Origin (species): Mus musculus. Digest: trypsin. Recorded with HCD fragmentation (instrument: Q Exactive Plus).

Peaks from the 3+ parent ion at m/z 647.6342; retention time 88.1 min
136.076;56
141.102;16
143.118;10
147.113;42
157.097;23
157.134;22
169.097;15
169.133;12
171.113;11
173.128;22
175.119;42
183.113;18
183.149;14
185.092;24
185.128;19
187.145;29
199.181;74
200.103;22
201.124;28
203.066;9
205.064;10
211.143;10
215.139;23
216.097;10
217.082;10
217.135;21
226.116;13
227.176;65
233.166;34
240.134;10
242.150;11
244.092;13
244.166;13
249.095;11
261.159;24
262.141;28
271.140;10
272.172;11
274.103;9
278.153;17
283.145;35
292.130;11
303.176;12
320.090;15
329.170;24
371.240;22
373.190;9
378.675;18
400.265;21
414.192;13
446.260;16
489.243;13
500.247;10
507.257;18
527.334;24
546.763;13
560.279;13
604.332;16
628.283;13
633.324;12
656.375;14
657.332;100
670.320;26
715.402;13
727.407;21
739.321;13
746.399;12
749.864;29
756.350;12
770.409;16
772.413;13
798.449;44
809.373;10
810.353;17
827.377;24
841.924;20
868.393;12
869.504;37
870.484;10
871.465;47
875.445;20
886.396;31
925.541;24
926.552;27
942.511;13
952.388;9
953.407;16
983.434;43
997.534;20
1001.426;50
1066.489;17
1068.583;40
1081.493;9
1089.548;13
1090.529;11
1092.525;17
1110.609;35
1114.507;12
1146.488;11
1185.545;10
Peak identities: y1 (147.113) | y2 (278.153) | y4 (507.257) | y5 (670.320) | y7 (886.396) | y8 (1001.426) | y9 (1114.507) | y10 (1185.545) | b5 (628.283) | b6^2+ (378.675) | b7 (827.377) | b7^2+ (414.192) | y4-H2O (489.243) | y7-H2O (868.393) | b2-NH3 (249.095) | b6-NH3 (739.321) | b7-H2O (809.373) | b7-NH3 (810.353) | Imm-Y (136.076)
Putative IDs:
1) QHQSFQALDSEYTQMK, probability 0.99
Mass error: +3.8 ppm; Share of listed intensity explained: 19%; Cleavages seen: 9 of 15; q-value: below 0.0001; Source protein: LEK1 (Cenpf, Q155P7); Position in protein: 396-411; Taxon: Mus musculus; Neutral mass: 1939.881 Da
Apparently also in the isolation window: ILAQAAAEGVPVR, charge 2, m/z 647.88; its peaks: y1 (175.119) | b2 (227.176) | y3 (371.240) | y6 (656.375) | y7 (727.407) | y8 (798.449) | y11 (1068.583)